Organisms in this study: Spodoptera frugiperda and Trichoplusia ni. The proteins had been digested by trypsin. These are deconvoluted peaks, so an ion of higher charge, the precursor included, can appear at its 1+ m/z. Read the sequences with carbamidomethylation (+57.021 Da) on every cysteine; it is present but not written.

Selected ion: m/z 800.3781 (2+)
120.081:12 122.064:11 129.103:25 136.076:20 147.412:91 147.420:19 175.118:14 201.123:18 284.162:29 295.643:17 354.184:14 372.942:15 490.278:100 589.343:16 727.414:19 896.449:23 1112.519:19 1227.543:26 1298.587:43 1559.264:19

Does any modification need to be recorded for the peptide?
Negative.

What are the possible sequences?
TSLADTDCFVPFAR, very strong

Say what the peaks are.
120.081 -> imm. F | 175.118 -> y(1) | 201.123 -> int. SL | 284.162 -> b(3)-H2O | 490.278 -> y(4) | 589.343 -> y(5) | 896.449 -> y(7) | 1112.519 -> y(9) | 1227.543 -> y(10) | 1298.587 -> y(11)